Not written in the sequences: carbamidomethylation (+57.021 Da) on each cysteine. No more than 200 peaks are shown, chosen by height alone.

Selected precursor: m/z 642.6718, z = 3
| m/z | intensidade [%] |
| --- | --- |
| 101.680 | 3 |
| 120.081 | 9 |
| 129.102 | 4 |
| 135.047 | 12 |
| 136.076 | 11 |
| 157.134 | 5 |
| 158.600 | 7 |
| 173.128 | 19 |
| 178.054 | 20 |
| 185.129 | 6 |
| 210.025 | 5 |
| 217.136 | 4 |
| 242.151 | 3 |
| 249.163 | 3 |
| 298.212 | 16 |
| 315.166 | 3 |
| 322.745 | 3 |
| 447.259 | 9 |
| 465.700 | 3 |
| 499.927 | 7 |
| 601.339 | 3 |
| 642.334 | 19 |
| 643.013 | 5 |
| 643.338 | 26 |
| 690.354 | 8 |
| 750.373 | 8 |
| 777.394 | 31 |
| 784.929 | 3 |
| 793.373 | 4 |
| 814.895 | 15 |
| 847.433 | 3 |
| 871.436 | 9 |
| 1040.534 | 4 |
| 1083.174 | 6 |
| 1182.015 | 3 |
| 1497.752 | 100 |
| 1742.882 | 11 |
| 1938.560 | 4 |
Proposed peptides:
1. LALMPQRDWDVNAAAVR - 90%
Molecular formula: C84H136N26O24S; Theoretical neutral mass: 1924.9942 Da; Precursor mass error: -0.3 ppm; Intensity explained: 38%; Bonds covered: 4 of 16; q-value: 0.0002; Observed mass: 1924.994 Da; Residues the ladder does not order: L1-A2, P5-V11, N12-R17
Assigned peaks:
157.134 a2
185.129 b2
242.151 internal AAV
298.212 b3
601.339 y6
814.895 y14^2
871.436 y15^2
1497.752 y13

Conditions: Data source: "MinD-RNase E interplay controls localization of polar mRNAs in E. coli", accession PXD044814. The sample under study is from Escherichia coli. The study asks which proteins localize E. coli mRNAs to the cell poles. Polar transcripts tagged with MS2 binding sites, or an untagged binding-site control, were expressed in a minicell-producing strain. Proteins bound to MS2-GFP were pulled down from purified minicells with anti-GFP and identified by LC-MS/MS. Sample conditions: strain: chi1488 (minicell-producing); material: minicells (cell poles); extract: anti-GFP pull-down of MS2-GFP-bound RNA, on-bead tryptic digest. The digestion used trypsin. Spectra from Q Exactive Plus. Fragment peaks have been charge-reduced to 1+ wherever their charge could be determined.